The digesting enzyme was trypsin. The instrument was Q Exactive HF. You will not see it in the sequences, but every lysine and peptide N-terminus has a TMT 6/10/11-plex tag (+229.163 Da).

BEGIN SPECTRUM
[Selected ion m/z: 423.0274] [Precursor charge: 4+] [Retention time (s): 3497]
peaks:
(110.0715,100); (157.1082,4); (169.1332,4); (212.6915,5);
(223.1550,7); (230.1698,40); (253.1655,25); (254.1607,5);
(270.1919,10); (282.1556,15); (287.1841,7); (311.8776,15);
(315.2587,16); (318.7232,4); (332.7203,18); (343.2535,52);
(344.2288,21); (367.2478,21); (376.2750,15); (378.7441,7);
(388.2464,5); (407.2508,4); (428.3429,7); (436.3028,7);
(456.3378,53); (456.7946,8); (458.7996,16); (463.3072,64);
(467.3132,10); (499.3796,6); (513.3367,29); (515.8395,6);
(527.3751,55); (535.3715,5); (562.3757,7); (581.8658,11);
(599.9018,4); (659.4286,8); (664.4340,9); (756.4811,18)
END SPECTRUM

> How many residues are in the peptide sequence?
Peptide length = 11 residues.

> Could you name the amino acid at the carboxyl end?
K, that is, lysine.

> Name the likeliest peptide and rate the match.
1. LLAHIRPPVSK	0.99

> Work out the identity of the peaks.
imm H at 110.0715, y2-H2O++ at 223.1550, cleaved tag at 230.1698, RP internal at 254.1607, IR internal at 270.1919, b6+++ at 311.8776, a1 at 315.2587, b4++ at 332.7203, b1 at 343.2535, b7+++ at 344.2288, IRP internal at 367.2478, y1 at 376.2750, y5++ at 378.7441, y8+++ at 388.2464, HIR internal at 407.2508, a2 at 428.3429, b2 at 456.3378, y6++ at 456.7946, b6-NH3++ at 458.7996, y2 at 463.3072, b6++ at 467.3132, a3 at 499.3796, y7++ at 513.3367, b7++ at 515.8395, b3 at 527.3751, y3 at 562.3757, y8++ at 581.8658, y4 at 659.4286, b4 at 664.4340, y5 at 756.4811

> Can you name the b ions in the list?
b1, b2, b3, b4, b6 and b7.

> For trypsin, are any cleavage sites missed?
None were missed.